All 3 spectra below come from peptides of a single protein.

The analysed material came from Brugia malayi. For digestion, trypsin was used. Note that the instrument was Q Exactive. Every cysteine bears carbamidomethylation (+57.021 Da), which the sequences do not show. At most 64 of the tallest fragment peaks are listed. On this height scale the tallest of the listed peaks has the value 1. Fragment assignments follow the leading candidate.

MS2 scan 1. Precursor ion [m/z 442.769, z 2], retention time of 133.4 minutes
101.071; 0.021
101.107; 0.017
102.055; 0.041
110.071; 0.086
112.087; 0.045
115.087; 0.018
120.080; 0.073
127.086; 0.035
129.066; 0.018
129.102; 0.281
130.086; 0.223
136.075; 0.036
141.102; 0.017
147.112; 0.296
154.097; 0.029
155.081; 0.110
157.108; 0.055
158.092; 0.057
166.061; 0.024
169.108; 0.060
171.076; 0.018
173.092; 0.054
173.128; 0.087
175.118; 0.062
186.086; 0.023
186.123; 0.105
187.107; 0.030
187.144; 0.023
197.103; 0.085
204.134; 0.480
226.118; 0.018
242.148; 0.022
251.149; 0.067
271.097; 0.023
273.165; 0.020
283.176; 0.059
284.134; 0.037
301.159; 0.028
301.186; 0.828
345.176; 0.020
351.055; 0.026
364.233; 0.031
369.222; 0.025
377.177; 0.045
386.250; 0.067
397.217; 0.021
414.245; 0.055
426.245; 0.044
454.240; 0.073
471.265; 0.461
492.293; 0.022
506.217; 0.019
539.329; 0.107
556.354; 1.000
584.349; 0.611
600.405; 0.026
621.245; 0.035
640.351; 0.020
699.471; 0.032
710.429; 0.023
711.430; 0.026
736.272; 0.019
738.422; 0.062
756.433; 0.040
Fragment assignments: 147.112 is y1 +K, 204.134 is y2 +G, 301.186 is y3 +P, 301.159 is b3 +RGS, 414.245 is b4 +L, 471.265 is b5 +G, 584.349 is b6 +I, 738.422 is b8 +PG, 129.102 is y1-H2O, 130.086 is y1-NH3, 186.123 is y2-H2O, 187.107 is y2-NH3, 283.176 is y3-H2O, 197.103 is b2-NH3, 284.134 is b3-NH3, 397.217 is b4-NH3, 454.240 is b5-NH3, 273.165 is a3, 386.250 is a4, 556.354 is a6, 710.429 is a8, 127.086 is int PG-CO, 155.081 is int PG, 101.107 is K immonium, 112.087 is R-NH3 immonium
Best hit: RGSLGIPGK 99%
Likely co-fragmented peptide: IHLQVDDESDR, 3+, precursor 442.88. Ions: 175.118 is y1, 251.149 is b2, 364.233 is b3, 377.177 is y3, 492.293 is b4, 506.217 is y4, 621.245 is y5, 736.272 is y6

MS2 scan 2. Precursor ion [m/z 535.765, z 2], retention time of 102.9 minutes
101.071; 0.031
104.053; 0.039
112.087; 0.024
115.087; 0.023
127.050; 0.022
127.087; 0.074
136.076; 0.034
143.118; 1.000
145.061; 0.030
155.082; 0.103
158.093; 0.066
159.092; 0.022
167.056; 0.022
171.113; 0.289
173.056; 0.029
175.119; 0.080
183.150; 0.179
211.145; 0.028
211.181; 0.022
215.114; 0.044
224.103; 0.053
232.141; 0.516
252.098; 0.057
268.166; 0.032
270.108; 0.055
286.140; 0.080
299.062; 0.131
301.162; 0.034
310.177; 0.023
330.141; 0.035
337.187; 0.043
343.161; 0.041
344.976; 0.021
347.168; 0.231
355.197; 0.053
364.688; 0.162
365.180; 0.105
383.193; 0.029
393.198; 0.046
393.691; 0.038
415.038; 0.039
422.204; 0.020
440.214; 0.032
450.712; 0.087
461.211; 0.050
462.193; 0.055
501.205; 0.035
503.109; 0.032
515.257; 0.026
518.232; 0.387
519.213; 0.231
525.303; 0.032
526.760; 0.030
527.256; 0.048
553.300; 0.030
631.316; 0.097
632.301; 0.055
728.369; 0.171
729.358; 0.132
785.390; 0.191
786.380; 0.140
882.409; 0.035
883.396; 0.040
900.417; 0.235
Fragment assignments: 175.119 is y1 +R, 232.141 is y2 +G, 347.168 is y3 +D, 461.211 is y4 +N, 518.232 is y5 +G, 631.316 is y6 +I, 728.369 is y7 +P, 364.688 is y7 2+, 785.390 is y8 +G, 393.198 is y8 2+, 900.417 is y9 +D, 450.712 is y9 2+, 171.113 is b2 +GI, 286.140 is b3 +D, 343.161 is b4 +G, 440.214 is b5 +P, 553.300 is b6 +I, 158.093 is y1-NH3, 215.114 is y2-NH3, 330.141 is y3-NH3, 501.205 is y5-NH3, 882.409 is y9-H2O, 883.396 is y9-NH3, 422.204 is b5-H2O, 143.118 is a2, 525.303 is a6, 526.760 is precursor-H2O 2+, 527.256 is precursor-NH3 2+, 127.087 is int GP-CO, 145.061 is int DG-CO, 155.082 is int GP, 173.056 is int DG, 183.150 is int PI-CO, 211.145 is int PI, 268.166 is int GPI, 270.108 is int DGP, 383.193 is int IDGP, 112.087 is R-NH3 immonium
Best hit: GIDGPIGNDGR 99%

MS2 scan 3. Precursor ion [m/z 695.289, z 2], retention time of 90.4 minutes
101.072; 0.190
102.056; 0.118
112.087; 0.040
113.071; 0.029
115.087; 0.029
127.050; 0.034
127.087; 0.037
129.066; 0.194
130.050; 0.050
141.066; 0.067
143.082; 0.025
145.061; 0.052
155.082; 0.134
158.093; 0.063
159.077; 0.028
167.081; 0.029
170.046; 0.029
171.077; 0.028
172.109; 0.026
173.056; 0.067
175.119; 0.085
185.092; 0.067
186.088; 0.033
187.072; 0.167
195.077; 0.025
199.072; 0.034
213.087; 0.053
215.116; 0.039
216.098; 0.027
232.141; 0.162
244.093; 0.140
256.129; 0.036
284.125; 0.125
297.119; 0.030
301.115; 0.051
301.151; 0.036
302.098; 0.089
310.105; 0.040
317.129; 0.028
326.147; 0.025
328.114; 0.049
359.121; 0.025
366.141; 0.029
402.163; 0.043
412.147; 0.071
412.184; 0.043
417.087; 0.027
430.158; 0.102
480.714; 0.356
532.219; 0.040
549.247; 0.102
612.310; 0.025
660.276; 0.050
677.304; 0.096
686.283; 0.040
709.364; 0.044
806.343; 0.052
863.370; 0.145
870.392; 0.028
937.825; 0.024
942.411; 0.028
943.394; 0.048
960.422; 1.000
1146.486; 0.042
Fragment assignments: 175.119 is y1 +R, 232.141 is y2 +G, 549.247 is y5 +GME, 677.304 is y6 +Q, 806.343 is y7 +E, 863.370 is y8 +G, 960.422 is y9 +P, 480.714 is y9 2+, 1146.486 is y11 +GE, 129.066 is b2 +GA, 244.093 is b3 +D, 301.115 is b4 +G, 430.158 is b5 +E, 158.093 is y1-NH3, 215.116 is y2-NH3, 532.219 is y5-NH3, 660.276 is y6-NH3, 942.411 is y9-H2O, 943.394 is y9-NH3, 412.147 is b5-H2O, 101.072 is a2, 216.098 is a3, 402.163 is a5, 686.283 is precursor-H2O 2+, 127.087 is int PG-CO, 145.061 is int DG-CO, 155.082 is int PG, 159.077 is int AD-CO, 173.056 is int DG, 186.088 is int QG, 187.072 is int AD, 284.125 is int GEP, 302.098 is int DGE, 317.129 is int QGM, 412.184 is int PGEQ, 102.056 is E immonium, 112.087 is R-NH3 immonium
Best hit: GADGEPGEQGMEGR 99%

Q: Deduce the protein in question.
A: Bm9021 (Bm1_13015, A0A0J9XNX4).

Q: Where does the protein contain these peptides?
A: GIDGPIGNDGR (112-122), RGSLGIPGK (166-174), GADGEPGEQGMEGR (235-248).

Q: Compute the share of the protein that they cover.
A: covered=34; length=291 residues; coverage=12%